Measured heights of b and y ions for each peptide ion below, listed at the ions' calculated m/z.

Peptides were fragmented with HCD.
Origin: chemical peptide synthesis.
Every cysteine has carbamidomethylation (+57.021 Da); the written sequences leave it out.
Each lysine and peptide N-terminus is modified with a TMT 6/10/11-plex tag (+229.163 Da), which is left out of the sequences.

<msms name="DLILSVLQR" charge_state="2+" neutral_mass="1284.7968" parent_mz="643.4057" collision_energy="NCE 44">
<masses>175.119 303.178 345.197 416.262 458.281 571.365 602.362 684.449 715.446 771.481 828.530 870.550 941.614</masses>
<heights>93 10 100 9 49 54 11 29 14 47 7 6 25</heights>
<annotation>"y(1)" "y(2)" "b(1)" "y(3)" "b(2)" "b(3)" "y(5)" "b(4)" "y(6)" "b(5)" "y(7)" "b(6)" "y(8)"</annotation>
</msms>

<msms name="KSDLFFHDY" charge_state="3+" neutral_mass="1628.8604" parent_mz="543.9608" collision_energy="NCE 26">
<masses>182.081 297.108 395.247 434.167 451.789 525.323 581.235 598.858 667.387 724.901 841.388 1049.640 1196.708</masses>
<heights>2 9 13 8 5 35 3 100 22 4 2 2 4</heights>
<annotation>"y(1)" "y(2)" "b(3)++" "y(3)" "b(4)++" "b(5)++" "y(4)" "b(6)++" "b(7)++" "b(8)++" "y(6)" "b(5)" "b(6)"</annotation>
</msms>

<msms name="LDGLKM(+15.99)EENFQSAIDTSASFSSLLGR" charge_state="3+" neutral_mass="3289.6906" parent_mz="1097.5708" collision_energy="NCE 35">
<masses>175.119 232.140 343.254 345.224 458.281 493.326 545.341 628.387 631.365 632.373 695.886 752.908 779.441 826.442 866.473 890.471 933.987 937.510 969.506 1024.542 1026.048 1083.561 1125.590 1240.617 1353.701 1424.738 1511.770 1639.829</masses>
<heights>35 13 29 10 87 16 10 13 10 13 16 23 13 10 26 26 19 71 23 42 10 23 100 90 39 23 42 13</heights>
<annotation>"y(1)" "y(2)" "b(1)" "y(3)" "b(2)" "b(5)++" "y(5)" "b(4)" "b(7)++" "y(6)" "b(8)++" "b(9)++" "y(7)" "b(10)++" "y(8)" "b(11)++" "b(12)++" "y(9)" "b(13)++" "y(10)" "b(14)++" "b(15)++" "y(11)" "y(12)" "y(13)" "y(14)" "y(15)" "y(16)"</annotation>
</msms>

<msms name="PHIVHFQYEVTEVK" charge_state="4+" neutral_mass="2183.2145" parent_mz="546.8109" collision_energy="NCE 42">
<masses>232.645 238.176 289.187 338.721 363.545 376.276 407.250 464.282 475.344 480.784 544.814 577.366 604.387 626.345 676.434 690.867 705.434 740.401 804.503 813.493 960.562</masses>
<heights>3 2 3 4 5 100 62 24 57 29 59 26 17 13 38 16 10 3 1 12 4</heights>
<annotation>"b(2)++" "y(2)++" "b(3)++" "b(4)++" "b(7)+++" "y(1)" "b(5)++" "b(2)" "y(2)" "b(6)++" "b(7)++" "b(3)" "y(3)" "b(8)++" "b(4)" "b(9)++" "y(4)" "b(10)++" "y(5)" "b(5)" "b(6)"</annotation>
</msms>

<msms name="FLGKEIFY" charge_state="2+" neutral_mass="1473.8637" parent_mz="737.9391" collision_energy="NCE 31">
<masses>329.150 377.239 452.805 490.323 517.326 547.344 573.868 647.402 928.534 985.556 1033.645 1098.640</masses>
<heights>5 36 14 18 86 5 100 81 6 36 7 33</heights>
<annotation>"y(2)" "b(1)" "b(4)++" "b(2)" "b(5)++" "b(3)" "b(6)++" "b(7)++" "y(5)" "y(6)" "b(5)" "y(7)"</annotation>
</msms>

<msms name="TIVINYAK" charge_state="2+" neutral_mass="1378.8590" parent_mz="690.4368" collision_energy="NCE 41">
<masses>331.218 376.276 444.302 447.313 543.370 610.376 656.454 724.419 770.497 837.503 933.561 936.572 1004.598 1049.656</masses>
<heights>92 55 100 43 98 31 35 46 33 30 11 18 5 7</heights>
<annotation>"b(1)" "y(1)" "b(2)" "y(2)" "b(3)" "y(3)" "b(4)" "y(4)" "b(5)" "y(5)" "b(6)" "y(6)" "b(7)" "y(7)"</annotation>
</msms>

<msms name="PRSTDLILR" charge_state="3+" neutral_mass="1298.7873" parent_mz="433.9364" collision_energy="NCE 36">
<masses>175.119 242.166 285.682 288.203 336.206 393.719 401.287 450.261 487.293 506.803 514.371 629.398 730.446 786.431 817.478 899.515 1012.599</masses>
<heights>55 15 1 20 2 100 25 34 2 17 48 18 6 15 11 17 5</heights>
<annotation>"y(1)" "b(2)++" "b(3)++" "y(2)" "b(4)++" "b(5)++" "y(3)" "b(6)++" "y(8)++" "b(7)++" "y(4)" "y(5)" "y(6)" "b(5)" "y(7)" "b(6)" "b(7)"</annotation>
</msms>

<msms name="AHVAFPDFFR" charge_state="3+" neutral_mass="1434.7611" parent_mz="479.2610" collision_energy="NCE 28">
<masses>175.119 219.637 269.171 301.207 304.690 322.187 341.171 378.224 414.706 438.266 469.256 484.264 537.335 584.283 608.372 681.336 755.440 828.404 899.441</masses>
<heights>5 17 68 7 96 2 50 9 11 100 27 2 16 19 40 100 12 30 19</heights>
<annotation>"y(1)" "b(2)++" "b(3)++" "b(1)" "b(4)++" "y(2)" "y(5)++" "b(5)++" "y(6)++" "b(2)" "y(3)" "b(7)++" "b(3)" "y(4)" "b(4)" "y(5)" "b(5)" "y(6)" "y(7)"</annotation>
</msms>